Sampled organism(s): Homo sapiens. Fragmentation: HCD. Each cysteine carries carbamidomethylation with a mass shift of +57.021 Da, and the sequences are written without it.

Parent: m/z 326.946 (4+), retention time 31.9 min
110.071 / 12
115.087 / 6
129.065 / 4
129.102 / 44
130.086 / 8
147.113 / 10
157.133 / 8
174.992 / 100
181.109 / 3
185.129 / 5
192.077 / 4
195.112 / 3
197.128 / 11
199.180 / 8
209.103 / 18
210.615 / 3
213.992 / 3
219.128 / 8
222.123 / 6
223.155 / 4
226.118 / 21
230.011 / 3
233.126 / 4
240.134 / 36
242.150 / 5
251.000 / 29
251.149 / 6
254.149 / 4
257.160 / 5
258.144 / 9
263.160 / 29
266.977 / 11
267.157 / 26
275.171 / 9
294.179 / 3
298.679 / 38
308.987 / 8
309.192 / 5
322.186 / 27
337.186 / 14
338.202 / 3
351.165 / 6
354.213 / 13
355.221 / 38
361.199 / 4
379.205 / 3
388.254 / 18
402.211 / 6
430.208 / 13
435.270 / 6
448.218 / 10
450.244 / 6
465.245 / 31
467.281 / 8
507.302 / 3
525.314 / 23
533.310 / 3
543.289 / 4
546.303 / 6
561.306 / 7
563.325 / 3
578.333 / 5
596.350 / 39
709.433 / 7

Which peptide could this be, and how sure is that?
EKPQIIAHIQK
Assignment confidence: very strong
Runners-up: nothing close

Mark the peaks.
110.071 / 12 Imm-H
115.087 / 6 ?
129.065 / 4 ?
129.102 / 44 y1-H2O
130.086 / 8 y1-NH3
147.113 / 10 y1
157.133 / 8 internal-IA-CO
174.992 / 100 ?
181.109 / 3 internal-AH-CO
185.129 / 5 internal-IA
192.077 / 4 ?
195.112 / 3 ?
197.128 / 11 ?
199.180 / 8 ?
209.103 / 18 internal-AH
210.615 / 3 ?
213.992 / 3 ?
219.128 / 8 ?
222.123 / 6 ?
223.155 / 4 internal-HI-CO
226.118 / 21 internal-PQ
230.011 / 3 ?
233.126 / 4 b4-H2O 2+
240.134 / 36 b2-H2O
242.150 / 5 internal-QI
251.000 / 29 ?
251.149 / 6 internal-HI
254.149 / 4 ?
257.160 / 5 y2-H2O
258.144 / 9 b2
263.160 / 29 y4 2+
266.977 / 11 ?
267.157 / 26 ?
275.171 / 9 y2
294.179 / 3 ?
298.679 / 38 b5 2+
308.987 / 8 ?
309.192 / 5 ?
322.186 / 27 internal-IAH
337.186 / 14 b3-H2O
338.202 / 3 ?
351.165 / 6 ?
354.213 / 13 internal-KPQ
355.221 / 38 b6 2+
361.199 / 4 ?
379.205 / 3 internal-HIQ
388.254 / 18 y3
402.211 / 6 ?
430.208 / 13 ?
435.270 / 6 internal-IIAH
448.218 / 10 ?
450.244 / 6 internal-AHIQ
465.245 / 31 b4-H2O
467.281 / 8 y8-NH3 2+
507.302 / 3 y4-H2O
525.314 / 23 y4
533.310 / 3 ?
543.289 / 4 ?
546.303 / 6 ?
561.306 / 7 ?
563.325 / 3 ?
578.333 / 5 b5-H2O
596.350 / 39 ?
709.433 / 7 b6

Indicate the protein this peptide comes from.
Dynein axonemal assembly factor 10 (DNAAF10, Q96MX6), residues 5 to 15.

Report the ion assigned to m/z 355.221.
m/z 355.221 is identified as b6 2+, representing the first 6 residues (EKPQII), charge 2+.